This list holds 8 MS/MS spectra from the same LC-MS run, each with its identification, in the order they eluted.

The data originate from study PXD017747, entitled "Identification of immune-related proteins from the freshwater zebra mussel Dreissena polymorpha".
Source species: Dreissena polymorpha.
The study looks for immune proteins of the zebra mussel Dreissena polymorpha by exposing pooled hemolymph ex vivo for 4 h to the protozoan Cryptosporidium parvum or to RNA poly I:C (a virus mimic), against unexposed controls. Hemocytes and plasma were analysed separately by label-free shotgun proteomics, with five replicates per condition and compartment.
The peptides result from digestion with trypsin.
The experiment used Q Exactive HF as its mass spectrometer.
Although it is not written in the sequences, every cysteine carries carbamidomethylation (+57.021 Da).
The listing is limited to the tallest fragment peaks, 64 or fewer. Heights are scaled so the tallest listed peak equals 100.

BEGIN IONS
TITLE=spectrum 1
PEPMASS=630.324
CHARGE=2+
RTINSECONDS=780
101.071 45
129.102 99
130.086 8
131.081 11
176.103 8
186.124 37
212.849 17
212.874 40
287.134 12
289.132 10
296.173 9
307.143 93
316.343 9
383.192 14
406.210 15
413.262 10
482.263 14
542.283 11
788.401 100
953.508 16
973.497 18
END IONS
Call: TGQGKPGEVVCK (probable, 90%)
Share of listed intensity explained: 84% | Cleavages seen: 4 of 11 | Protein match: UspA domain-containing protein (DPMN_118415, A0A9D4JLN6) | Taxon: Dreissena polymorpha
Labelled peaks: [(788.401, "y7"), (129.102, "y1-H2O"), (307.143, "y2"), (101.071, "imm. Q"), (186.124, "internal GK"), (973.497, "y9"), (953.508, "b10"), (406.210, "y3"), (383.192, "internal PGEV"), (482.263, "internal PGEVV"), (287.134, "b3"), (131.081, "a2"), (542.283, "y10-H2O++"), (289.132, "y2-H2O"), (130.086, "y1-NH3")]

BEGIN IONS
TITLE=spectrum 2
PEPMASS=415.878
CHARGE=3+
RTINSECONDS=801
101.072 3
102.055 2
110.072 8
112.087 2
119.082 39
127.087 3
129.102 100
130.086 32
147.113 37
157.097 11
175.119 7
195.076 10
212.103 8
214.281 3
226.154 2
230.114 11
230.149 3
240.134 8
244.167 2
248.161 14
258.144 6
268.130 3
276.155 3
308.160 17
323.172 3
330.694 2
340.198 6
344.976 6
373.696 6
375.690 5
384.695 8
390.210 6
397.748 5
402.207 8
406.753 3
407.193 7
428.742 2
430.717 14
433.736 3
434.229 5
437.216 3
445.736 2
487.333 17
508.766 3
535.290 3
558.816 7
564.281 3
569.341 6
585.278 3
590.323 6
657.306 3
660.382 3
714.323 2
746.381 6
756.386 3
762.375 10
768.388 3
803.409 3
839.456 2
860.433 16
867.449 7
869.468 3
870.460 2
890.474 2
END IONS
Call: TQGVGGPNKMEK (confident, 99%)
Share of listed intensity explained: 51% | Cleavages seen: 8 of 11 | Protein match: T-complex protein 1 subunit delta (DPMN_101754, A0A9D4LKH8) | Taxon: Dreissena polymorpha
Labelled peaks: [(129.102, "y1-H2O"), (147.113, "y1"), (130.086, "y1-NH3"), (860.433, "y8"), (430.717, "y8++"), (230.114, "b2"), (402.207, "y7++"), (212.103, "b2-H2O"), (407.193, "y3"), (373.696, "y6++"), (258.144, "y2-H2O"), (340.198, "internal PNK"), (746.381, "y6"), (508.766, "y10++"), (101.072, "imm. Q"), (535.290, "y4"), (564.281, "y11-NH3++"), (276.155, "y2"), (803.409, "y7"), (102.055, "imm. E")]

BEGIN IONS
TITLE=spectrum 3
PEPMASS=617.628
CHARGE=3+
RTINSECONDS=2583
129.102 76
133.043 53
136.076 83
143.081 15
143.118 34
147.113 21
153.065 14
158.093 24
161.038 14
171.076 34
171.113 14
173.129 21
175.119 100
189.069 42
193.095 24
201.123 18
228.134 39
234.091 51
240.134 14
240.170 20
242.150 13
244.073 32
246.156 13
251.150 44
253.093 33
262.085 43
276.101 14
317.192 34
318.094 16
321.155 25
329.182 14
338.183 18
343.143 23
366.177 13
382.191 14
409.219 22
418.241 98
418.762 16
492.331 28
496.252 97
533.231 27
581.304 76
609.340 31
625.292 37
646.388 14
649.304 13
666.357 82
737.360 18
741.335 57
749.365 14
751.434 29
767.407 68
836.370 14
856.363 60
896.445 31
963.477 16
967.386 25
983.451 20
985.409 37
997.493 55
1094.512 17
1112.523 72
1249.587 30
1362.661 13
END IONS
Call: CTVQLHDTETGLSAYR (confident, 99%)
Share of listed intensity explained: 59% | Cleavages seen: 13 of 15 | Protein match: Microtubule-associated protein futsch (DPMN_103399, A0A9D4H9P8) | Taxon: Dreissena polymorpha
Labelled peaks: [(175.119, "y1"), (496.252, "y4"), (136.076, "imm. Y"), (666.357, "y6"), (1112.523, "y10"), (767.407, "y7"), (997.493, "y9"), (133.043, "a1"), (234.091, "a2"), (251.150, "internal LH"), (262.085, "b2"), (228.134, "internal VQ"), (625.292, "y11++"), (143.118, "internal GL-CO"), (253.093, "internal HD"), (244.073, "b2-H2O"), (609.340, "y5"), (896.445, "y8"), (1249.587, "y11"), (321.155, "y2-NH3"), (158.093, "y1-NH3"), (343.143, "b3-H2O"), (409.219, "y3"), (173.129, "internal TV-CO"), (737.360, "y13-NH3++"), (338.183, "y2"), (201.123, "internal TV"), (1094.512, "y10-H2O"), (171.113, "internal GL"), (836.370, "b7-H2O"), (329.182, "internal TVQ"), (242.150, "internal QL"), (1362.661, "y12"), (366.177, "internal LHD")]

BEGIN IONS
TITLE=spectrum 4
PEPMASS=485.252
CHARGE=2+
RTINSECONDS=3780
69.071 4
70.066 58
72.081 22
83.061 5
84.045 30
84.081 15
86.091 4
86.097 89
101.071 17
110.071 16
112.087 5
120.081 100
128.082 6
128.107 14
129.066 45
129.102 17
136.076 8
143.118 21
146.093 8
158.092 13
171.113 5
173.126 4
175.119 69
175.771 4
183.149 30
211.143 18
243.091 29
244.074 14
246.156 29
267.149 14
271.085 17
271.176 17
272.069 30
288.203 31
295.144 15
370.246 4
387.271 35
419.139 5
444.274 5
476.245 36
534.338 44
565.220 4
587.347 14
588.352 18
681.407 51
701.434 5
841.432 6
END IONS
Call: QCFFVLR (confident, 99%)
Share of listed intensity explained: 62% | Cleavages seen: 6 of 6 | Protein match: Aspartate--tRNA ligase, cytoplasmic (DPMN_074193, A0A9D3YEV3) | Taxon: Dreissena polymorpha
Labelled peaks: [(120.081, "imm. F"), (86.097, "imm. L/I"), (175.119, "y1"), (681.407, "y5"), (534.338, "y4"), (476.245, "prec-H2O++"), (387.271, "y3"), (288.203, "y2"), (84.045, "imm. Q-NH3"), (272.069, "b2-NH3"), (72.081, "imm. V"), (271.176, "y2-NH3"), (271.085, "b2-H2O"), (101.071, "a1"), (295.144, "internal FF"), (267.149, "internal FF-CO"), (158.092, "y1-NH3"), (841.432, "y6"), (419.139, "b3-NH3"), (112.087, "imm. R-NH3"), (565.220, "b4-H2O"), (370.246, "y3-NH3")]

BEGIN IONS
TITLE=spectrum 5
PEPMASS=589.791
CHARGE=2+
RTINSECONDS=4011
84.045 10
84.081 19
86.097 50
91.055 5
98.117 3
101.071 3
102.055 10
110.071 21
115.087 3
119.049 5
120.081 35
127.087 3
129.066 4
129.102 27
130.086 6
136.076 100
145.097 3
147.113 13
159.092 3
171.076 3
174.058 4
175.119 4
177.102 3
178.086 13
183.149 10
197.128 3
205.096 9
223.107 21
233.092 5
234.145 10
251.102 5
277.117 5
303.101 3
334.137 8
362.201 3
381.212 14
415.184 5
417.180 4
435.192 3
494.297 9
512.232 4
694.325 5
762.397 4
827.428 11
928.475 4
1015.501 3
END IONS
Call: YSTGFELFSK (confident, 99%)
Share of listed intensity explained: 76% | Cleavages seen: 7 of 9 | Protein match: Glutathione peroxidase (DPMN_064083, A0A9D4CBN2) | Taxon: Dreissena polymorpha
Labelled peaks: [(136.076, "imm. Y"), (86.097, "imm. L/I"), (120.081, "imm. F"), (129.102, "y1-H2O"), (223.107, "a2"), (84.081, "imm. K-NH3"), (381.212, "y3"), (147.113, "y1"), (827.428, "y7"), (234.145, "y2"), (102.055, "imm. E"), (84.045, "imm. E-H2O"), (205.096, "internal GF"), (494.297, "y4"), (334.137, "b3-H2O"), (130.086, "y1-NH3"), (233.092, "b2-H2O"), (251.102, "b2"), (277.117, "internal FE"), (928.475, "y8"), (177.102, "internal GF-CO"), (1015.501, "y9")]

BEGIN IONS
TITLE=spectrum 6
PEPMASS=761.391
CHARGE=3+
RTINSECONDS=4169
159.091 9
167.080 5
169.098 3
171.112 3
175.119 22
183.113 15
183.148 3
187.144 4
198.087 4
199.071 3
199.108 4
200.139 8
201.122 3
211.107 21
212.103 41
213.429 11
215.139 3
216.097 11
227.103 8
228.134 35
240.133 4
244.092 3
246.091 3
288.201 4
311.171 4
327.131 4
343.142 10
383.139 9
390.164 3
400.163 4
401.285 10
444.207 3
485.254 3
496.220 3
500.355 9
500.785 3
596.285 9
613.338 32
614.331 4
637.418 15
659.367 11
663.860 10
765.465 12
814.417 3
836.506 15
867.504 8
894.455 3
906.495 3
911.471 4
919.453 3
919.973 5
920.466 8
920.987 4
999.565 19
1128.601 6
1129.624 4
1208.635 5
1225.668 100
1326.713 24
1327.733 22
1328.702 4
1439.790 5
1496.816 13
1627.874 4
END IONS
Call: LNTDPNMGLTPEYAQHVLLR (confident, 99%)
Share of listed intensity explained: 76% | Cleavages seen: 16 of 19
Labelled peaks: [(1225.668, "y10"), (212.103, "internal PN"), (228.134, "b2"), (613.338, "y10++"), (1326.713, "y11"), (175.119, "y1"), (211.107, "b2-NH3"), (999.565, "y8"), (637.418, "y5"), (836.506, "y7"), (1496.816, "y13"), (765.465, "y6"), (216.097, "internal NT"), (663.860, "y11++"), (401.285, "y3"), (343.142, "internal PNM"), (500.355, "y4"), (920.466, "y16++ isotope"), (227.103, "internal PE"), (200.139, "a2"), (1128.601, "y9"), (1208.635, "y10-NH3"), (919.973, "y16++"), (1439.790, "y12"), (199.108, "internal TP"), (187.144, "internal LT-CO"), (327.131, "internal DPN"), (400.163, "internal PNMG"), (198.087, "internal NT-H2O"), (311.171, "b3-H2O"), (1627.874, "y14"), (911.471, "y16-NH3++"), (288.201, "y2"), (444.207, "b4"), (246.091, "internal NM"), (215.139, "internal LT"), (171.112, "internal GL"), (390.164, "internal PEY")]

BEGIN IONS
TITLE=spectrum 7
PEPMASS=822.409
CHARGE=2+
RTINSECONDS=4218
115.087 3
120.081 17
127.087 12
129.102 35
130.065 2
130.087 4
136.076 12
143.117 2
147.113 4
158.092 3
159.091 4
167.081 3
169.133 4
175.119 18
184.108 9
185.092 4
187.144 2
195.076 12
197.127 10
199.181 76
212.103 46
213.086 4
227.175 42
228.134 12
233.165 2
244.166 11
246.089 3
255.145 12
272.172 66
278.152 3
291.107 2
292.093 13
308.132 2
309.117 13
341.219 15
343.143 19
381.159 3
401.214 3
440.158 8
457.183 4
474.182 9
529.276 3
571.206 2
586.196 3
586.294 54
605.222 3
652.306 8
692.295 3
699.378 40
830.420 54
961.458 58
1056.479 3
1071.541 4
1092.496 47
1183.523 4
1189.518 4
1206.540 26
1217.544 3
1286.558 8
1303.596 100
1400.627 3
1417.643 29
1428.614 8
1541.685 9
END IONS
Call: LINPNMMMLGQEPR (confident, 99%)
Share of listed intensity explained: 77% | Cleavages seen: 12 of 13 | Protein match: MPN domain-containing protein (DPMN_072642, A0A9D4BXN7) | Taxon: Dreissena polymorpha
Labelled peaks: [(1303.596, "y11"), (199.181, "a2"), (272.172, "y2"), (961.458, "y8"), (830.420, "y7"), (586.294, "y5"), (1092.496, "y9"), (212.103, "internal NP"), (227.175, "b2"), (699.378, "y6"), (1417.643, "y12"), (1206.540, "y10"), (343.143, "internal PNM"), (175.119, "y1"), (341.219, "b3"), (255.145, "y2-NH3"), (228.134, "internal IN"), (474.182, "internal PNMM"), (184.108, "internal NP-CO"), (652.306, "y11++"), (1286.558, "y11-NH3"), (1189.518, "y10-NH3"), (457.183, "internal NPNM"), (1400.627, "y12-NH3"), (246.089, "internal NM"), (605.222, "internal PNMMM"), (158.092, "y1-NH3"), (401.214, "y3"), (529.276, "y4")]

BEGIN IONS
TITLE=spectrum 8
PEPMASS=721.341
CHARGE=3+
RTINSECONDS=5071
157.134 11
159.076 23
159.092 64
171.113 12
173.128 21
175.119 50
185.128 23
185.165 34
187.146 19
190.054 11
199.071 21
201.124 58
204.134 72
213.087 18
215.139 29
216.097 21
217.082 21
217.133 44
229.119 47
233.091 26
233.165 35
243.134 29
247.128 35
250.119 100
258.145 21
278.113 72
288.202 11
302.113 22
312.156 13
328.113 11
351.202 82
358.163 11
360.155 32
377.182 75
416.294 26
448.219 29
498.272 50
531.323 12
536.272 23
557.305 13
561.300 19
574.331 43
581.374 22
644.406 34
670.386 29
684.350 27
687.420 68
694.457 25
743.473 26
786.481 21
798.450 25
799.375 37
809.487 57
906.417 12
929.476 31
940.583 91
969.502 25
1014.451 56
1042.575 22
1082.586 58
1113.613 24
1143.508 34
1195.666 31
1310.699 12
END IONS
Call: NYVALEDTLESQDWFFGK (confident, 99%)
Share of listed intensity explained: 33% | Cleavages seen: 11 of 17 | Protein match: Tyrosine-protein kinase (DPMN_083913, A0A9D3Y9P6) | Taxon: Dreissena polymorpha
Labelled peaks: [(250.119, "a2"), (351.202, "y3"), (377.182, "b3"), (278.113, "b2"), (204.134, "y2"), (159.092, "imm. W"), (498.272, "y4"), (799.375, "y6"), (1143.508, "y9"), (360.155, "b3-NH3"), (448.219, "b4"), (684.350, "y5"), (561.300, "b5"), (906.417, "b8"), (358.163, "internal LED")]